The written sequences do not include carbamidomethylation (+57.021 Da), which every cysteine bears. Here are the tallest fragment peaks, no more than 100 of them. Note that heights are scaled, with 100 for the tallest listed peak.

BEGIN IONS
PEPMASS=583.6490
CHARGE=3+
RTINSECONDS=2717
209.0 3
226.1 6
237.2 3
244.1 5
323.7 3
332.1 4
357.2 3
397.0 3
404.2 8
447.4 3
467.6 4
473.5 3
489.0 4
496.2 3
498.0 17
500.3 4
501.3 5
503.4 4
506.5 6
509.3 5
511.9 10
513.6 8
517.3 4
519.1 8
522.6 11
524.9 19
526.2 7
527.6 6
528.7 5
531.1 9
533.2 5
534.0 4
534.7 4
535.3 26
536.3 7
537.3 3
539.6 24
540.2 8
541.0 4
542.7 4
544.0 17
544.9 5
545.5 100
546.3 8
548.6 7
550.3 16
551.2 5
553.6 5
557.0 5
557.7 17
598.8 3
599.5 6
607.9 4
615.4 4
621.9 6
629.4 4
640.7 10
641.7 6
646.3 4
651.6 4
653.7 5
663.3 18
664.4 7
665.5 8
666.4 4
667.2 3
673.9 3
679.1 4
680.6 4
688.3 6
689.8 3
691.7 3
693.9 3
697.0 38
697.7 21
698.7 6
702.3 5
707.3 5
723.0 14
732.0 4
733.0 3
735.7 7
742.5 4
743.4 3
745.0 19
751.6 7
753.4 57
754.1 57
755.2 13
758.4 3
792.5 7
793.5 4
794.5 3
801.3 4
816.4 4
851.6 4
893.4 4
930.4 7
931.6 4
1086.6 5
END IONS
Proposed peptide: DKLLRETTEKMRQT
Assignment confidence: near certain, 99%
Other possibilities: none in contention
PTMs: none
Calculated monoisotopic mass: 1747.9251 Da
Precursor error: +0.1 ppm
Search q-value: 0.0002
From protein: Tropomyosin (cdc8, Q02088)
Protein positions: 99-112
Organism: Schizosaccharomyces pombe
Precursor neutral mass: 1747.925 Da
Order taken from the database: R5-E6, R12-T14
What each peak is: 244.1: b2 | 357.2: b3 | 404.2: y3 | 498.0: y8^2 | 535.3: y4 | 536.3: y4 13C | 544.0: b9^2 or b13^3 | 545.5: y13^3 | 640.7: y10^2 | 663.3: y5 | 664.4: y5 13C | 697.0: y11^2 | 753.4: y12^2 | 792.5: y6 | 793.5: y6 13C | 893.4: y7 | 1086.6: b9

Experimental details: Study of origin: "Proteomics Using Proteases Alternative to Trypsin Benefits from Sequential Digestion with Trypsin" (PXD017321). Sample organism: Schizosaccharomyces pombe OY26. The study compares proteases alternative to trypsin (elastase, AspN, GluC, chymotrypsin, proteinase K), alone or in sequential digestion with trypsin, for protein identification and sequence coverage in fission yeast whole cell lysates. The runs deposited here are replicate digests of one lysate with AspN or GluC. Recorded for this sample: strain: oy26; material: whole cell lysate; extract: in-gel digest with AspN. Cleaved with Asp-N. Spectra were recorded on LTQ Orbitrap Elite using CID fragmentation. Fragments were measured at unit resolution, so match them within 0.5 m/z.